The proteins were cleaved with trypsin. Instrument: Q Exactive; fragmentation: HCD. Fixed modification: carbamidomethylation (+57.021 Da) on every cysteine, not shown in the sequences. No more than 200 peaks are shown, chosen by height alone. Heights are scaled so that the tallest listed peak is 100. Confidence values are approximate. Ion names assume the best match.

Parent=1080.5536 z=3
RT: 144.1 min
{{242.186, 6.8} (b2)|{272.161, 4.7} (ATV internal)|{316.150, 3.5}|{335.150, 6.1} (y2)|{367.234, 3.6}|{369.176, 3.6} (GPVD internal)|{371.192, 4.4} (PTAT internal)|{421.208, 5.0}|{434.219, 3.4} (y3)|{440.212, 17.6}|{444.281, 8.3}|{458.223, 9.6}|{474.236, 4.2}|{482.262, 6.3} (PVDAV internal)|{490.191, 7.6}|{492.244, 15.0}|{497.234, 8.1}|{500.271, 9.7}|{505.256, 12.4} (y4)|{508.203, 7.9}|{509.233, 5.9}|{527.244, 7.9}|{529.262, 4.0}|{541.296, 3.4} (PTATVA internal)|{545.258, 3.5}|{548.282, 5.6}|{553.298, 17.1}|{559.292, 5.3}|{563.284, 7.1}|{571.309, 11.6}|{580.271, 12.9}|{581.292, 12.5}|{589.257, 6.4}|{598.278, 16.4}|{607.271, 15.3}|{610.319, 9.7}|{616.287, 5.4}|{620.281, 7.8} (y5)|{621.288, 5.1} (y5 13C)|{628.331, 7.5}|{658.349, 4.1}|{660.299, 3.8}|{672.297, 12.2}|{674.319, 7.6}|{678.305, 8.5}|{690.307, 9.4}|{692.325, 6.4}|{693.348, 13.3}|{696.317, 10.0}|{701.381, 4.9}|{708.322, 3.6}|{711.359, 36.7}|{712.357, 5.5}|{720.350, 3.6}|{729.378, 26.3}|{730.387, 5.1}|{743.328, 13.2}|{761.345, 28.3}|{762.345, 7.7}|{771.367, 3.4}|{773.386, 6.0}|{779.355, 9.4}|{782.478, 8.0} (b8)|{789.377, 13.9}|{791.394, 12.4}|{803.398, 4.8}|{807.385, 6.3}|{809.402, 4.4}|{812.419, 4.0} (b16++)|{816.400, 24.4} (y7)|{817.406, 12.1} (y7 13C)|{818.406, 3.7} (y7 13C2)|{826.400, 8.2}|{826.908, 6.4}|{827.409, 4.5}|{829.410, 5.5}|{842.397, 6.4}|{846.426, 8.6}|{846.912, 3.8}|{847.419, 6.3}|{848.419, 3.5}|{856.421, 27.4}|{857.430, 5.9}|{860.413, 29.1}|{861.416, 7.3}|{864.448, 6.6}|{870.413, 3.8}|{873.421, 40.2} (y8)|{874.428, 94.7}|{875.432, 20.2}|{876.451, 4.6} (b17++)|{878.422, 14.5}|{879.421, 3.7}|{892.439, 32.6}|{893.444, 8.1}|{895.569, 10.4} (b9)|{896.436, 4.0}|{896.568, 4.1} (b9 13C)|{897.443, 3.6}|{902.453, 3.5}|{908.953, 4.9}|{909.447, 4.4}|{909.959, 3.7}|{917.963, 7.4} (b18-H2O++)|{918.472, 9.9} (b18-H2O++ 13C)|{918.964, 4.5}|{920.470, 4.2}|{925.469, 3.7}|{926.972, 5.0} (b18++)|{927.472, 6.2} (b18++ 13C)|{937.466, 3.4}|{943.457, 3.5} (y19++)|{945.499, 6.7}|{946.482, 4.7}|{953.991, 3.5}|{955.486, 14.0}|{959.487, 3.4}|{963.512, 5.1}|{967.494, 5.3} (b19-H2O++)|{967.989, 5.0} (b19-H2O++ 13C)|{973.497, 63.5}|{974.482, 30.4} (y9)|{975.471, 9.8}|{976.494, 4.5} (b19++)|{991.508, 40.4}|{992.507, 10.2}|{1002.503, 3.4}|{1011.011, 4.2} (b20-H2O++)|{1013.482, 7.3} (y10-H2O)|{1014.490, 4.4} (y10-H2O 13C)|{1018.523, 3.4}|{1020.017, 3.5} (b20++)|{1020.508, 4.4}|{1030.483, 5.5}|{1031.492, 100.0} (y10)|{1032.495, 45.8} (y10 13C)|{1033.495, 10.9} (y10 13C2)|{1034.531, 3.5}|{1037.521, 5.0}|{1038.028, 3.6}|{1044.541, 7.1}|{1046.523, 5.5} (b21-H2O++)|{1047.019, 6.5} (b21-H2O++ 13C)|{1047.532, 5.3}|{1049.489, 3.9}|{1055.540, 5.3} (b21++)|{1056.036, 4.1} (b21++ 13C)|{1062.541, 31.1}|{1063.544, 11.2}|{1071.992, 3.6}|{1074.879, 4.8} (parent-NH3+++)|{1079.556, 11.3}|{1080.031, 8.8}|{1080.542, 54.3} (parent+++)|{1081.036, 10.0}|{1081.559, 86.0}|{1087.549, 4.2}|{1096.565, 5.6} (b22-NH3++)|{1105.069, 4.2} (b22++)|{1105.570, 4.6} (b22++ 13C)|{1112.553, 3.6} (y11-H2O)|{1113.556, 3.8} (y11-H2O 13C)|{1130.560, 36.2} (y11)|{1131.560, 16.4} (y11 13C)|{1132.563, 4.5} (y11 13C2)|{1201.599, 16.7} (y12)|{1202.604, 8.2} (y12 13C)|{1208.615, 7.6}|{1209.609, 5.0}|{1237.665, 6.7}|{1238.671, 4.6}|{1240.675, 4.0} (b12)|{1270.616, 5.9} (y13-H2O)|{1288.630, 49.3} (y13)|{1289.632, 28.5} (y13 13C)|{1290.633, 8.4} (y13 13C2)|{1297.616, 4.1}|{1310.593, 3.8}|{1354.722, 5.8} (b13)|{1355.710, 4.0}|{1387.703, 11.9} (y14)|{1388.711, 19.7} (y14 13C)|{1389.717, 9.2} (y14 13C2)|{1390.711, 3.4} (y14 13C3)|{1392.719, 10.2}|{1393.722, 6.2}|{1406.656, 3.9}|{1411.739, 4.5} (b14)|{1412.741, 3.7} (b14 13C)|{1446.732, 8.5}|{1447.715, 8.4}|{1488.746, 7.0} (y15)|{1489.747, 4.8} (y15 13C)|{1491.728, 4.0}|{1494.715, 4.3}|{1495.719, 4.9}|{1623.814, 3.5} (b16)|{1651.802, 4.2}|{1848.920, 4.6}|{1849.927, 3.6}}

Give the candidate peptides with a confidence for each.
LKPTATVALSEENGPDQTVSAVGTGPVDAVCR, highly likely, 90%

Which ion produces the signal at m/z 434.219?
m/z 434.219 = y3; the last 3 residues (VCR), charge 1+.

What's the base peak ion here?
mz=1031.492; ion=y10; description=the last 10 residues (GTGPVDAVCR), charge 1+

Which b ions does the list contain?
b2, b8, b9, b12, b13, b14, b16, b17, b18, b19, b20, b21 and b22.